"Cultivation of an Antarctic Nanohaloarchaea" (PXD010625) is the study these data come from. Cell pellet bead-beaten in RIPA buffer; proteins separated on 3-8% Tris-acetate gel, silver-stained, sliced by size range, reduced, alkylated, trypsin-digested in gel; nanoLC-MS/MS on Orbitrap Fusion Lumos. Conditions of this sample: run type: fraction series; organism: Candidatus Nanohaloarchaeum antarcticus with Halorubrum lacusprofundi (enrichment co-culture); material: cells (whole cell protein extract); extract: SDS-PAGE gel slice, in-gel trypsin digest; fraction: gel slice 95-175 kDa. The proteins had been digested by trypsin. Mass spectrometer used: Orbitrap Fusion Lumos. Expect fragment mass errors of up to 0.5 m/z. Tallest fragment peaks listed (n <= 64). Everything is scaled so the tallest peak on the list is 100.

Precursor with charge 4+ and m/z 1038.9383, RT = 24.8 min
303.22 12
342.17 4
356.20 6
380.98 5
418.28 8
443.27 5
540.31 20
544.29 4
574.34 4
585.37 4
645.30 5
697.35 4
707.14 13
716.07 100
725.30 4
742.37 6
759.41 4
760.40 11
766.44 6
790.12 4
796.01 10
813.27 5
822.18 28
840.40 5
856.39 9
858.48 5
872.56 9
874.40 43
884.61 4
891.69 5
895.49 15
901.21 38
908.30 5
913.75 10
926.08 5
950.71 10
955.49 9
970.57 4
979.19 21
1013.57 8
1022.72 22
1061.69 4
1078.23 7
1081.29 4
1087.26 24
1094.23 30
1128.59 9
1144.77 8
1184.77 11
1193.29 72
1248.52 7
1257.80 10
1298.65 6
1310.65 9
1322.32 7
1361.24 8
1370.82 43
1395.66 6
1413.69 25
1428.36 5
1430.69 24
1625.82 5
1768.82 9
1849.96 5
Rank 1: SNEKDANDPPTEDPEEPDESGVGTPDPTGNGEDARDDGAR
How sure: firm, 99%
Modified residues: none
Precursor mass error: +1.4 ppm
Bond coverage: 22 of 39
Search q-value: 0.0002
Residues whose order the peaks leave open: S1-D5, P9-T11, P25-D26, P27-D33, A34-D36, G38-R40
Peak labels: y3 (303.22), y4 (418.28), y7 (760.40), y7^2+ (380.98), y14 (1430.69), y14^2+ (716.07), y16^2+ (822.18), y17^2+ (872.56), y18^2+ (901.21), y19^2+ (950.71), y20^2+ (979.19), y21^2+ (1022.72), y22^2+ (1087.26), y23^2+ (1144.77), y24^2+ (1193.29), y24^3+ (796.01), y25^2+ (1257.80), y26^2+ (1322.32), y27^2+ (1370.82), y28^2+ (1428.36), y32^3+ (1094.23), b5 (574.34), b6 (645.30), b7 (759.41), b8 (874.40), b11^2+ (585.37), b12 (1298.65), b16 (1768.82), y8-17 (858.48), y16-17 (1625.82), y21-18^2+ (1013.57), b8-18 (856.39), b13-18 (1395.66), b13^2+ or y14-18^2+ (707.14), b13 or y14-17 (1413.69)